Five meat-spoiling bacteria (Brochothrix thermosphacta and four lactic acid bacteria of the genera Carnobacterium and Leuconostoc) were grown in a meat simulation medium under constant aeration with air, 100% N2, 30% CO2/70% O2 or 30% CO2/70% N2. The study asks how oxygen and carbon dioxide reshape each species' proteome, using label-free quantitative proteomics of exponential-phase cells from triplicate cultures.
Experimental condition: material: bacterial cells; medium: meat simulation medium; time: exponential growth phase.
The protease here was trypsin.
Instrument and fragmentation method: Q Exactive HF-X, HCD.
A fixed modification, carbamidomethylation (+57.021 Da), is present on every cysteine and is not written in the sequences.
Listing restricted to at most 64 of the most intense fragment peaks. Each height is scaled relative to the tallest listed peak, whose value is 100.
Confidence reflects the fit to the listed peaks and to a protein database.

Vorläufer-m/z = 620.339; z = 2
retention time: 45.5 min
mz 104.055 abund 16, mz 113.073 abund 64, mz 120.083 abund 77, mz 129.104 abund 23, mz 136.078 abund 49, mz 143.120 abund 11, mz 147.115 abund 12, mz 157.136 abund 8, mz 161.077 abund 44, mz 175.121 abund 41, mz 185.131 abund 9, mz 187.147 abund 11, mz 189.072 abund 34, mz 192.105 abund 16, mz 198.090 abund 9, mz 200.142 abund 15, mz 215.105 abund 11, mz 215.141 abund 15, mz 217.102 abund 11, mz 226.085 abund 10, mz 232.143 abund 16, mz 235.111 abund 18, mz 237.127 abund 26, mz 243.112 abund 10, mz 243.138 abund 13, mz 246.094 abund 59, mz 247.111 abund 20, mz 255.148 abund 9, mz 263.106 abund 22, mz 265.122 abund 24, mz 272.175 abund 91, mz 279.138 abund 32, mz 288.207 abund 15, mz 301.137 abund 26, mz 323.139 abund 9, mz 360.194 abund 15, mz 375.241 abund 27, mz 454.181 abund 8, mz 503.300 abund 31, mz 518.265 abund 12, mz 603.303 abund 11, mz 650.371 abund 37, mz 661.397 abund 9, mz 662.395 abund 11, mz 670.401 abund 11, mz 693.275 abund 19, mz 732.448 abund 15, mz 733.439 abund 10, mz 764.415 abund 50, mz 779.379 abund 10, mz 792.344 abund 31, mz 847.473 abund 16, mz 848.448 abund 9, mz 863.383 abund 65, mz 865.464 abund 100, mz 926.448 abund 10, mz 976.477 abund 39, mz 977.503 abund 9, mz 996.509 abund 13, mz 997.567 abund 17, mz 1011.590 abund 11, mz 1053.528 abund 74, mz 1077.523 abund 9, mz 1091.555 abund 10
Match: QNPMVIAVDPR
Confidence: 90%
Mods: none; Formula: C53H90N16O16S; Calculated mass: 1238.6441 Da; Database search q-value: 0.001; Organism: Carnobacterium divergens; Measured neutral mass: 1238.663 Da; Stretches of unproven order: Q1-N2, P3-V5, I6-D9
Fragment matches: 272.18 -> y(2) | 175.12 -> y(1) | 997.57 -> y(9) | 104.06 -> M immonium | 670.40 -> y(6) | 226.09 -> b(2)-NH3 | 243.11 -> b(2) | 323.14 -> b(3)-NH3 | 255.15 -> y(2)-NH3 | 454.18 -> b(4)-NH3
Probable co-eluting peptide: GMGMTNFQSIR, 2+, precursor 621.30. Ions: 189.07 -> b(2) | 246.09 -> b(3) | 288.21 -> y(2) | 375.24 -> y(3) | 503.30 -> y(4) | 650.37 -> y(5) | 764.42 -> y(6) | 865.46 -> y(7) | 996.51 -> y(8) | 1053.53 -> y(9)